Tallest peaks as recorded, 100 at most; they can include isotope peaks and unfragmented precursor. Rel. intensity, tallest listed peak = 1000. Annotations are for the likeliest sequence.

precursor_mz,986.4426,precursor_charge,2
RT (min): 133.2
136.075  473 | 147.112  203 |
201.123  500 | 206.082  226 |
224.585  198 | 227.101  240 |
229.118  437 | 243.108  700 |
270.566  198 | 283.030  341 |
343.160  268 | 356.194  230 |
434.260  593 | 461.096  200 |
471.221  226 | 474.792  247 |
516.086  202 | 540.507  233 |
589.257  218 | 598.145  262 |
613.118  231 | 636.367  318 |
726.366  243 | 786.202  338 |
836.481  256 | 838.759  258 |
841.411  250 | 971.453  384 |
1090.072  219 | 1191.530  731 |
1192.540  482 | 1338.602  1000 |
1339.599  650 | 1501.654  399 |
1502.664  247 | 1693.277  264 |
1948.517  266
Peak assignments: 1338.602 is y11 | 1191.530 is y10 | 243.108 is internal NQ | 1339.599 is y11 M+1 | 434.260 is y4 | 201.123 is a2 | 1192.540 is y10 M+1 | 136.075 is Y immonium | 229.118 is b2 | 1501.654 is y12 | 971.453 is y8 | 343.160 is b3 | 1502.664 is y12 M+1 | 726.366 is y6 | 356.194 is internal LNQ | 471.221 is b4 | 147.112 is y1
Peptide call: DLNQYFGYMNYESSIK - 0.99
PTMs: none | Molecular formula: C89H126N20O29S | Theoretical neutral mass: 1970.8720 Da | Mass error: -0.7 ppm | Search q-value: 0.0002 | Measured neutral mass: 1970.871 Da

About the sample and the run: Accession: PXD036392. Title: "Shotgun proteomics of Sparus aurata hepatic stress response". Sampled organism(s): Sparus aurata. Enzyme: trypsin. The mass spectrometer used for acquisition was Q Exactive.